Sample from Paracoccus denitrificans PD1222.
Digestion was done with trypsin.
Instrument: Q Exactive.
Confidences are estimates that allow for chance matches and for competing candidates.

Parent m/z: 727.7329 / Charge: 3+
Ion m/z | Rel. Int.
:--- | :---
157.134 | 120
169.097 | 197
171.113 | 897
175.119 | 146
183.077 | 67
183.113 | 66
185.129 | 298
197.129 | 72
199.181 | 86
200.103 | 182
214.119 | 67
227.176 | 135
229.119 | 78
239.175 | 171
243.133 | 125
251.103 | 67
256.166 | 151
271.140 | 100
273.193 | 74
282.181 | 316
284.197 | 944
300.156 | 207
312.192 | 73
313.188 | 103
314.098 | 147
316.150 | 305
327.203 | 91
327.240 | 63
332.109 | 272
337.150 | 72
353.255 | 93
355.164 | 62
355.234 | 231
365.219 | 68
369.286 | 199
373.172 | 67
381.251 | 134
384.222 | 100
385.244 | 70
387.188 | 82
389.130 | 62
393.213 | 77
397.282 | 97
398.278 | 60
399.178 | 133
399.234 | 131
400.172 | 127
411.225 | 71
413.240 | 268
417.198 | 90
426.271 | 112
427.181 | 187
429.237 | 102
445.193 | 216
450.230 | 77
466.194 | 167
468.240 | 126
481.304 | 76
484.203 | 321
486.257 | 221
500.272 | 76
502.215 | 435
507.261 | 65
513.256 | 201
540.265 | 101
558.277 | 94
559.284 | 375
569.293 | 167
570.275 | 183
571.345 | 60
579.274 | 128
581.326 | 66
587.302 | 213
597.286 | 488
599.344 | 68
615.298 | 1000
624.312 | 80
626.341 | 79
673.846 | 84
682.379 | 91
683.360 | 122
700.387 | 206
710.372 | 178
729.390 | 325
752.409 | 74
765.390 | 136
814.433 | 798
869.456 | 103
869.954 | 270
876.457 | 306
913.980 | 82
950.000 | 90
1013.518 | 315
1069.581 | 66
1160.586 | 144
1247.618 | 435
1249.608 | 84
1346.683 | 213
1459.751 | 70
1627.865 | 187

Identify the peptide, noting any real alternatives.
AVLAAQPALVSFHFGLPSAER
Conf.: 0.99

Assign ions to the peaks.
m/z 157.134: internal-LA-CO
m/z 169.097: internal-PA
m/z 171.113: b2
m/z 175.119: y1
m/z 185.129: internal-LA
m/z 200.103: internal-AQ
m/z 256.166: internal-LAA
m/z 271.140: y5-H2O²⁺
m/z 282.181: internal-PAL
m/z 284.197: b3
m/z 327.240: a4
m/z 355.234: b4
m/z 381.251: internal-PALV
m/z 384.222: internal-LAAQ
m/z 398.278: a5
m/z 426.271: b5
m/z 507.261: y9²⁺
m/z 559.284: y5
m/z 624.312: y11²⁺
m/z 673.846: y12²⁺
m/z 729.390: y7
m/z 814.433: y15²⁺
m/z 869.456: y16-H2O²⁺
m/z 869.954: y16-NH3²⁺
m/z 876.457: y8
m/z 913.980: y17²⁺
m/z 1013.518: y9
m/z 1160.586: y10
m/z 1247.618: y11
m/z 1346.683: y12
m/z 1627.865: y15